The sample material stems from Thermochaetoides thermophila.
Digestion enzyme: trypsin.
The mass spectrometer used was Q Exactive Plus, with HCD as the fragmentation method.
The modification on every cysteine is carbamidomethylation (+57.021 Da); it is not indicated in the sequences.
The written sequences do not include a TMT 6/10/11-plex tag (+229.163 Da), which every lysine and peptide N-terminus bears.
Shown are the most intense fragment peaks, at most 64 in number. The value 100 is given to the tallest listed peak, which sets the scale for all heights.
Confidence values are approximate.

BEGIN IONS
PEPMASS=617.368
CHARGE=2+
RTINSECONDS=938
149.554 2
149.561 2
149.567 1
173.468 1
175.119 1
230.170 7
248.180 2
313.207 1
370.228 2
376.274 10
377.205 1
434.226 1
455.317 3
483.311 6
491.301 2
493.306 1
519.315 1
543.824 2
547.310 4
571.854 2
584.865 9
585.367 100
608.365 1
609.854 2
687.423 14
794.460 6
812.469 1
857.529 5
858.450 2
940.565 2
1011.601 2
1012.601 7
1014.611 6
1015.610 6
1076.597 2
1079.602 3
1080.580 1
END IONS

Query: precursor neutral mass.
1232.721 Da, which is the difference m/z − 1.00728 multiplied by 2.

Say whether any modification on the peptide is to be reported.
Yes, this peptide carries oxidation on M1.

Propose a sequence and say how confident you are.
M[+15.9949]GLPVDK, 99%

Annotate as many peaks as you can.
230.170 whole tag; 370.228 b2-CH4SO; 376.274 y1; 377.205 b1; 434.226 b2; 483.311 b3-CH4SO; 491.301 y2; 519.315 a3; 547.310 b3; 585.367 parent-CH4SO++; 608.365 parent-H2O++; 687.423 y4; 794.460 b6-CH4SO; 857.529 y6; 858.450 b6

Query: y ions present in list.
y1, y2, y4 and y6.

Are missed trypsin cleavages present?
No missed cleavages.

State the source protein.
Threonine synthase (CTHT_0002020, G0RZ80, Chaetomium thermophilum), residues 305 to 311.